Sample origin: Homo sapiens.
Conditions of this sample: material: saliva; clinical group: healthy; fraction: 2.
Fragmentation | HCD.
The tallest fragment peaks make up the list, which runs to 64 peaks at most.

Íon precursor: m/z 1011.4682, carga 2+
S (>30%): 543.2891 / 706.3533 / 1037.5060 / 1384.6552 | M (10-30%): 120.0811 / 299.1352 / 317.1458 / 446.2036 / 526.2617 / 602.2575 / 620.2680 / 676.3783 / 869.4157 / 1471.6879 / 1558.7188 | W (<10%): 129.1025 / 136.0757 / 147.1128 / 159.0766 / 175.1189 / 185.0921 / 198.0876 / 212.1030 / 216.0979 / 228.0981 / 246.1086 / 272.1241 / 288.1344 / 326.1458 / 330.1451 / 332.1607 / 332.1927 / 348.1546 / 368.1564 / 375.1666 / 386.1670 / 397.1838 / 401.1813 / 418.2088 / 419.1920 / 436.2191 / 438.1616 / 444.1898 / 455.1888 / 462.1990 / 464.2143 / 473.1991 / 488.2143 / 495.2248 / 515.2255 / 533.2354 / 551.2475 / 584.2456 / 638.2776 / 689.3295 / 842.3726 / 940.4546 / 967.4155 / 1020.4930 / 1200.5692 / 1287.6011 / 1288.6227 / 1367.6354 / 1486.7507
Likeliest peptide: ASGTFSSPSYPAYYPNNAK (confidence 99%)
Chemical formula: C92H128N22O30; Calculated monoisotopic mass: 2020.9167 Da; Intensity explained: 80%; Bond coverage: 15 of 18; From protein: Scavenger receptor cysteine-rich domain-containing protein DMBT1 (DMBT1, Q9UGM3); Measured neutral mass: 2020.922 Da
Labelled peaks:
147.1128 → y1
332.1927 → y3
543.2891 → y5
706.3533 → y6
869.4157 → y7
940.4546 → y8
1037.5060 → y9
1200.5692 → y10
1287.6011 → y11
1384.6552 → y12
1471.6879 → y13
1558.7188 → y14
159.0766 → b2
216.0979 → b3
317.1458 → b4
464.2143 → b5
551.2475 → b6
638.2776 → b7
129.1025 → y1-18
526.2617 → y5-17
689.3295 → y6-17
1367.6354 → y12-17
198.0876 → b3-18
299.1352 → b4-18
446.2036 → b5-18
533.2354 → b6-18
620.2680 → b7-18
967.4155 → b10-18
436.2191 → a5
185.0921 → internal SP
212.1030 → internal PN
228.0981 → internal SGT-18
246.1086 → internal SGT
272.1241 → internal SSP
326.1458 → internal PNN
330.1451 → internal PSY-18
332.1607 → internal YPA
348.1546 → internal PSY
375.1666 → internal YPN
397.1838 → internal PNNA
419.1920 → internal FSSP
495.2248 → internal YPAY
120.0811 → F immonium
136.0757 → Y immonium